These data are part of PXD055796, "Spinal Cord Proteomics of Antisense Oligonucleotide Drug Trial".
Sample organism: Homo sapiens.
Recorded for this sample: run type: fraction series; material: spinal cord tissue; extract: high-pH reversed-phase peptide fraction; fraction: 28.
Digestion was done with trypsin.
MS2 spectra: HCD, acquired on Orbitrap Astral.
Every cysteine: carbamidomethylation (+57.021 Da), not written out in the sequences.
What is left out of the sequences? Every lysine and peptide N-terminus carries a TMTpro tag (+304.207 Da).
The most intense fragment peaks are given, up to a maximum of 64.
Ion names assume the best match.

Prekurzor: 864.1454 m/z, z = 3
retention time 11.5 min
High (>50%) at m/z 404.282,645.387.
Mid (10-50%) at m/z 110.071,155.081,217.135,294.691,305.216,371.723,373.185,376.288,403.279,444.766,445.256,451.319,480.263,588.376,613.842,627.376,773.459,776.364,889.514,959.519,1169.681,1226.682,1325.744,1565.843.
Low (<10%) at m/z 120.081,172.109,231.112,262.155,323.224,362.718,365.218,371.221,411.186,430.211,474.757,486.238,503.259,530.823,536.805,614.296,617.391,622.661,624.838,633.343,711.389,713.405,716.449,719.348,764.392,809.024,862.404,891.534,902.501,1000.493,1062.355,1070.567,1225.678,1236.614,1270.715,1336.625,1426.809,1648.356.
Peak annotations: 451.319 (y1 +K) | 588.376 (y2 +H) | 294.691 (y2^2) | 773.459 (y5 +GGA) | 902.501 (y6 +E) | 959.519 (y7 +G) | 480.263 (y7^2) | 536.805 (y8^2 +L) | 1226.682 (y10 +GP) | 613.842 (y10^2) | 1325.744 (y11 +V) | 1426.809 (y12 +T) | 404.282 (b1 +V) | 645.387 (b4 +PGS) | 889.514 (b6 +PF) | 1070.567 (b19^2) | 627.376 (b4-H2O) | 376.288 (a1) | 617.391 (a4) | 155.081 (PG internal) | 373.185 (PFQ internal) | 614.296 (PGSPFQ internal) | 110.071 (Imm-H) | 120.081 (Imm-F) | 305.216 (whole tag)
Best candidate: VPGSPFQFTVGPLGEGGAHK
Certainty: 99%
Theoretical neutral mass: 2589.4201 Da
Mass error: -2.2 ppm
Matched intensity: 63%
Termini: one end was not made by the enzyme
Order not fixed by the main ion series: P2-S4, P5-F6, Q7-F8, G11-P12, G16-A18